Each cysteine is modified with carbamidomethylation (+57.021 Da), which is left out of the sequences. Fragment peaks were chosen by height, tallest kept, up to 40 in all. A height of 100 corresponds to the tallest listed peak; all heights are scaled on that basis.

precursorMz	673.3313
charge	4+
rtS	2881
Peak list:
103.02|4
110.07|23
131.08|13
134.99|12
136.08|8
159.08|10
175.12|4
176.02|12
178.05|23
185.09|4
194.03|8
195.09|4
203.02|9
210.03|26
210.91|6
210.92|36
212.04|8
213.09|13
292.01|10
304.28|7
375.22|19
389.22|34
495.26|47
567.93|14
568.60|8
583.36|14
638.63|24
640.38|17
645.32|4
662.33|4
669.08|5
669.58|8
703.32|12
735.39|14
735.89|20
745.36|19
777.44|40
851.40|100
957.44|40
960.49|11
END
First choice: RLLAEGHPDPDAELQRMEQEAER (good)
Mods: none
Backbone bonds with an ion: 7 of 22
Protein match: RNA-binding protein 25 (RBM25, P49756)
Residues: 549-571
Organism: Homo sapiens
Measured neutral mass: 2689.296 Da
Peak assignments: 110.07 = imm. H | 175.12 = y1 | 185.09 = internal PD-CO | 195.09 = internal GH | 213.09 = internal PD | 389.22 = b7²⁺ | 495.26 = b9²⁺ | 567.93 = y14³⁺ | 583.36 = b5 | 638.63 = y16³⁺ | 640.38 = b6 | 645.32 = y10²⁺ | 669.08 = precursor-NH3⁴⁺ | 703.32 = y18³⁺ | 745.36 = y12²⁺ | 777.44 = b7 | 851.40 = y14²⁺ | 957.44 = y16²⁺

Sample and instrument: Sample from Homo sapiens. Sample conditions: strain: U2OS; material: cells; method: Q Exactive HF; fraction: F2. Dissociation method: HCD.